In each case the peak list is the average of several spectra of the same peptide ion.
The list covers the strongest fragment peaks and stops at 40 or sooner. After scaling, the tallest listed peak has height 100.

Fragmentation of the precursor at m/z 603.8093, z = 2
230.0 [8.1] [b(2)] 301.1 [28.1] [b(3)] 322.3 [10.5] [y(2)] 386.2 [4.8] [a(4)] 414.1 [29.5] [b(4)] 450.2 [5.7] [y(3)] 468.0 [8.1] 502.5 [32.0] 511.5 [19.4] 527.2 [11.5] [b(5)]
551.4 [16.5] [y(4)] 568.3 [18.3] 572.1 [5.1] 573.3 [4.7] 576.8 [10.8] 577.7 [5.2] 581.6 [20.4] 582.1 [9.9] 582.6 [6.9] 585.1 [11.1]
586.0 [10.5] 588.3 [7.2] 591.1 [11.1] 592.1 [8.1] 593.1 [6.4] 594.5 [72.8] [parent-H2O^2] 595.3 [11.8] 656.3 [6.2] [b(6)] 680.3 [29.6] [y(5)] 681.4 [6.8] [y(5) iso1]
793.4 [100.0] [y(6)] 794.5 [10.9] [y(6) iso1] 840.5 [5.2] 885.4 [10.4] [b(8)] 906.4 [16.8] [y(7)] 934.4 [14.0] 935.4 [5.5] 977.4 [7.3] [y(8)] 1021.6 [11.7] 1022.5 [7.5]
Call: NDAIIETQFR - confident
Mods: none; Formula: C52H83N15O18; Matched intensity: 60%; Cleavages seen: 7 of 9; Organism: Schizosaccharomyces pombe; Order taken from the database: N1-D2, F9-R10

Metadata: The origin of the sample is Schizosaccharomyces pombe. Peptides were fragmented with CID. The fragment scans are low resolution (about ±0.5 m/z).